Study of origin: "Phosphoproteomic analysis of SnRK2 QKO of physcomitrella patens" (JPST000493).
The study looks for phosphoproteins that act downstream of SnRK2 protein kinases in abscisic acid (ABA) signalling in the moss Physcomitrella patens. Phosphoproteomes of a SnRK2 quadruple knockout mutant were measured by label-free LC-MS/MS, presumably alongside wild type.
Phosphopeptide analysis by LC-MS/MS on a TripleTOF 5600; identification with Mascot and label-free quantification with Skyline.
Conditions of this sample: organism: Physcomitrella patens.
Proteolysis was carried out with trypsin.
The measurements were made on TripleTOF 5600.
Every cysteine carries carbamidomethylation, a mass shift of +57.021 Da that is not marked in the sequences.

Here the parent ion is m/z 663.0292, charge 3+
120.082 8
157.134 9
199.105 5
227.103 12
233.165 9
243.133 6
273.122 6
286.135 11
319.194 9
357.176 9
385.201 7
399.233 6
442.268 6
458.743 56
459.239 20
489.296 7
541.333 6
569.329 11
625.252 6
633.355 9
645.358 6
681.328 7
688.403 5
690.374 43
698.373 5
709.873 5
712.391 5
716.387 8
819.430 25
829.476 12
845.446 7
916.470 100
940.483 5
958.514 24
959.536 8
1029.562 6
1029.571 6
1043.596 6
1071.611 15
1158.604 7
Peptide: ALGDLVFIELPEGGSAVTAK (confident)
Modifications: none
Calculated mass: 1986.0674 Da
Matched intensity: 76%
Backbone bonds with an ion: 11 of 19
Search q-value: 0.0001
Precursor neutral mass: 1986.066 Da
Peak identities: imm(F) 120.082; a2+ 157.134; int. PE-CO 199.105; int. PE 227.103; int. IE 243.133; y3+ 319.194; b4+ 357.176; y10++ 458.743; y5+ 489.296; a6+ 541.333; b6+ 569.329; y7+ 633.355; a7+ 688.403; y8+ 690.374; y14++ 709.873; b7+ 716.387; y9+ 819.430; b8+ 829.476; y10+ 916.470; b9+ 958.514; y11+ 1029.562; b10+ 1071.611; y12+ 1158.604